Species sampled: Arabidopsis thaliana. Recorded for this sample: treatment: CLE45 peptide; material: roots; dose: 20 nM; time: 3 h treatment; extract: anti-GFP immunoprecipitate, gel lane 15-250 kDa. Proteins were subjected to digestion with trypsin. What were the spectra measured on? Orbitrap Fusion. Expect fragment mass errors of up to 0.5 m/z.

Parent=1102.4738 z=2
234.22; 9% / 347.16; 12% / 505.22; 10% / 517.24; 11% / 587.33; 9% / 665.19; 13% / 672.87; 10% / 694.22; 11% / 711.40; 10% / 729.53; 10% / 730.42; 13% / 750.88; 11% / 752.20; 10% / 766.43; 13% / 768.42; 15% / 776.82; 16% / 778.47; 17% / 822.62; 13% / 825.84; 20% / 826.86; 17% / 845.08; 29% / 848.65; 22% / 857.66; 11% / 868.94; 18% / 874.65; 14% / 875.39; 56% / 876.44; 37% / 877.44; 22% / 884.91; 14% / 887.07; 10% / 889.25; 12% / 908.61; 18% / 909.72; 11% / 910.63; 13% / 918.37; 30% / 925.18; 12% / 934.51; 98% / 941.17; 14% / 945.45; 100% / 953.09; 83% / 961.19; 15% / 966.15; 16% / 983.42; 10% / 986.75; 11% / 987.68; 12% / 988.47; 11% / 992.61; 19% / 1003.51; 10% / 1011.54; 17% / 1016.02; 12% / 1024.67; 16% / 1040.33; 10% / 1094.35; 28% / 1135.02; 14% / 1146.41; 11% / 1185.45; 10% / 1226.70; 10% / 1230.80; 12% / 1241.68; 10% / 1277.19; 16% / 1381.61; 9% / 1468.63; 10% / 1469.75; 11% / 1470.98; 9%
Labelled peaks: 234.22 -> y2 | 505.22 -> y5 | 778.47 -> y8 | 875.39 -> y9 | 1003.51 -> y10 | 1381.61 -> y14 | 1468.63 -> y15 | 845.08 -> y17^2+ | 987.68 -> y20^2+ | 876.44 -> y9 M+1 | 1469.75 -> y15 M+1
Best match: DDGNNGYSGGYTKPSGEGDVSK (high)
Calculated mass: 2202.9301 Da
Matched intensity: 18%
Cleavages seen: 9 of 21
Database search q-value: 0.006
Measured neutral mass: 2202.933 Da